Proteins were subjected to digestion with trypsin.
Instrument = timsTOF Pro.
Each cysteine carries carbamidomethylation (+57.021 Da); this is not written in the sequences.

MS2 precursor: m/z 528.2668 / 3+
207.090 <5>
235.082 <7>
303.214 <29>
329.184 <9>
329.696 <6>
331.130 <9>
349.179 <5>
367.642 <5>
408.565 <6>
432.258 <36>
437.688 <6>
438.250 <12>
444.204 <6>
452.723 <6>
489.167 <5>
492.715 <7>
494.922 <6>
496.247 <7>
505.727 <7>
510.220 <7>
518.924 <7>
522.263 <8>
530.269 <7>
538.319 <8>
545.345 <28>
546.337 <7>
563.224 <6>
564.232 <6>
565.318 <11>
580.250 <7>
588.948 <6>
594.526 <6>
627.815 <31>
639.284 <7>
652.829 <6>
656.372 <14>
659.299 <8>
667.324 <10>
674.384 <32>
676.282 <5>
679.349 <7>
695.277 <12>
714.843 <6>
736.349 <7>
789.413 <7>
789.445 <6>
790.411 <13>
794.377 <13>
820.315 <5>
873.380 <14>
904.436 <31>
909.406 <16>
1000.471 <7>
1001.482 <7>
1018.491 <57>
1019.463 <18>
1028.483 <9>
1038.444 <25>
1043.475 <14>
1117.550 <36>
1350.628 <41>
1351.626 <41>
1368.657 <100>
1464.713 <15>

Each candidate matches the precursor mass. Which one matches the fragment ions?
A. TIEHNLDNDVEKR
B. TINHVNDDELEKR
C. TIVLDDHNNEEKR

Candidate B. Count of matched b and y ions: 3 for A, 17 for B and 3 for C.

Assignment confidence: 99%
Peak assignments: y2 303.214 | b3 329.184 | y3 432.258 | y7-17^2+ 444.204 | y7^2+ 452.723 | precursor-18^3+ 522.263 | y4 545.345 | b5 565.318 | y10^2+ 627.815 | y5-18 656.372 | y5 674.384 | b6 679.349 | y6 789.413 | b7 794.377 | y7 904.436 | b8 909.406 | y8-18 1000.471 | y8-18 M+1 1001.482 | y8 1018.491 | b9 1038.444 | y9 1117.550 | y11-18 1350.628 | y11-17 1351.626 | y11 1368.657 | y12-17 1464.713